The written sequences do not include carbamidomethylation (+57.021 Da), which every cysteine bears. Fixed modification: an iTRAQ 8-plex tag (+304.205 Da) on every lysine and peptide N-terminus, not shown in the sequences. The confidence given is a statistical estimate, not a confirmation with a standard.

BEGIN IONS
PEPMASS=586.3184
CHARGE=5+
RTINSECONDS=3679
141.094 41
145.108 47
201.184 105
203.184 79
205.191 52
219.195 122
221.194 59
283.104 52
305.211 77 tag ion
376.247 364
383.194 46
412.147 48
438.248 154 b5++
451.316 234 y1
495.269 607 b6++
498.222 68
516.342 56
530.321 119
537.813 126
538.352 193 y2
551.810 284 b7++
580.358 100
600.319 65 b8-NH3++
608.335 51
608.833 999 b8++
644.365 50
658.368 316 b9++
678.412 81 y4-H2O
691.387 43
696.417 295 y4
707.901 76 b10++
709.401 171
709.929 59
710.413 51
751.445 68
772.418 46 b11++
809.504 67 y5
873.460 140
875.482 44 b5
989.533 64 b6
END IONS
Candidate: RLGEDNINVVEGNEQFISASK
Probability correct: 99%
Precursor error: -1.8 ppm
Explained intensity: 63%
Bonds covered: 11 of 20
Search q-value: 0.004
Protein: Serine protease 1 (PRSS1, P00760)
Location: 72-92
Measured neutral mass: 2926.556 Da

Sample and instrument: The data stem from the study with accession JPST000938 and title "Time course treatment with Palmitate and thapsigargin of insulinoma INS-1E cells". The sample was obtained from Rattus rattus. Sample conditions: material: INS-1E insulinoma cells; strain: INS-1E. The enzyme used for digestion was trypsin. Instrument = LTQ Orbitrap Velos; fragmentation = HCD.